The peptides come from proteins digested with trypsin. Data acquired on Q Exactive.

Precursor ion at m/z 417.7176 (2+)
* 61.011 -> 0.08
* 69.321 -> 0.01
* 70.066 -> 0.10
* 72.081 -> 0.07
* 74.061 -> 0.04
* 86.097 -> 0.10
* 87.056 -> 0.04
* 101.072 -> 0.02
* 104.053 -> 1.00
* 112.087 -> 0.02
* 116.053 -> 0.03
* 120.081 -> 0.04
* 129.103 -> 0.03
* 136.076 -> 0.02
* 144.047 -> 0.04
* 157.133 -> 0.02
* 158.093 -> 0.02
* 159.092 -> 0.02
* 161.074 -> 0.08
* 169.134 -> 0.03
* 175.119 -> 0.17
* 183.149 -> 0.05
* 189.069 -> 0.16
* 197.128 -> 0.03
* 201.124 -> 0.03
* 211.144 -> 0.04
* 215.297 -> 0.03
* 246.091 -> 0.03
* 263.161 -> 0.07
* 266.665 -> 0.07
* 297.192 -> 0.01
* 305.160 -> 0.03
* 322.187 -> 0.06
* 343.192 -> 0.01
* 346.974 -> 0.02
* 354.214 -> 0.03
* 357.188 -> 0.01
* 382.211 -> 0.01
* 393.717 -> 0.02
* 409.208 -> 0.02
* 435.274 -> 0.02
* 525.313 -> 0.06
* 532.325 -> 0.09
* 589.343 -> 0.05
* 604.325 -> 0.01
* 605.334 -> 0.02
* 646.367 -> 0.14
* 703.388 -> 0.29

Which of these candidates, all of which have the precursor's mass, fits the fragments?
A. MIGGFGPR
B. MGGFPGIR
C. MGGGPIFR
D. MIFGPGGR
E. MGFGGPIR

C
How many b and y ions match? 2 for A, 6 for B, 10 for C, 2 for D and 4 for E.

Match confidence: firm
Peak annotations:
70.066	imm. P
86.097	imm. L/I
104.053	imm. M
112.087	imm. R-NH3
120.081	imm. F
158.093	y1-NH3
161.074	a2
175.119	y1
183.149	PI-CO internal
189.069	b2
211.144	PI internal
246.091	b3
266.665	y4++
305.160	y2-NH3
322.187	y2
409.208	p-NH3++
435.274	y3
532.325	y4
589.343	y5
646.367	y6
703.388	y7